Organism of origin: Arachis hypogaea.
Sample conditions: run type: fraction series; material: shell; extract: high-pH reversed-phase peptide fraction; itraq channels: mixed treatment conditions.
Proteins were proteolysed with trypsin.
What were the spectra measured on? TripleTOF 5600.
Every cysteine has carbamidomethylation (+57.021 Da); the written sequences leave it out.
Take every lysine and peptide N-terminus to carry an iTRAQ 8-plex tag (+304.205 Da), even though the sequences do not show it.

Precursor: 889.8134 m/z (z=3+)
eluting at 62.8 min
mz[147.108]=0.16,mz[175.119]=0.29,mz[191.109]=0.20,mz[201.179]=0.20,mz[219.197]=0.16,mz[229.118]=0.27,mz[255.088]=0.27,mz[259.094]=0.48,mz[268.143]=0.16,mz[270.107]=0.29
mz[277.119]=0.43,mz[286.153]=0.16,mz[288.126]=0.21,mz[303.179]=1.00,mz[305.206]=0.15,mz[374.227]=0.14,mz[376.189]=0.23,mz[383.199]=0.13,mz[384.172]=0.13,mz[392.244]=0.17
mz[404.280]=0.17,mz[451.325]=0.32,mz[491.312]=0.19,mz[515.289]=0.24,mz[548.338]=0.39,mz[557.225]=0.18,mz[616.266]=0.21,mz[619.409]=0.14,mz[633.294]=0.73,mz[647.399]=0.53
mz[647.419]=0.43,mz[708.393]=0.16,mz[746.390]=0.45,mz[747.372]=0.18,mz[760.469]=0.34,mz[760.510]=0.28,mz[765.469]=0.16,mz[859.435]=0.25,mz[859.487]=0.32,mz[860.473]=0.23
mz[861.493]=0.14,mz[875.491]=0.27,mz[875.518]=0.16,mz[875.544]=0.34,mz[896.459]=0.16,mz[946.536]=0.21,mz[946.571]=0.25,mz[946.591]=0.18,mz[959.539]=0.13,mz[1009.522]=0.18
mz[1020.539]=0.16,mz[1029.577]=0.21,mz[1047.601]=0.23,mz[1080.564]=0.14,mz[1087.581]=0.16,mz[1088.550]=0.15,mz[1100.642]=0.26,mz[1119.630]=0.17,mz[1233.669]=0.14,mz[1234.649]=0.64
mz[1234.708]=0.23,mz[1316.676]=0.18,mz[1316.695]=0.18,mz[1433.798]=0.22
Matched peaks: y1 (175.119), y2 (303.179), y5 (633.294), y6 (746.390), y9 (1087.581), y10 (1234.649), b1 (392.244), b2 (491.312), b3 (548.338), b4 (647.399), b6 (875.518), b7 (946.536), b8 (1047.601), b10 (1233.669), b12 (1433.798), y2-NH3 (286.153), y5-NH3 (616.266), y11-NH3 (1316.676), y20-NH3²⁺ (1080.564), b8-H2O (1029.577), b9-H2O (1100.642), b11-H2O (1316.695), a4 (619.409), int ID (229.118), int FE (277.119), int VFE (376.189)
First choice: SVGVIDATADTVFEVILNTDQR (confident)
PTMs: only the fixed ones
Calculated mass: 2666.4070 Da
Mass error: +4.3 ppm
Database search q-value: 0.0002
Order not shown by the fragments: I5-D6, A9-D10, T11-V12, E14-I16, N18-D20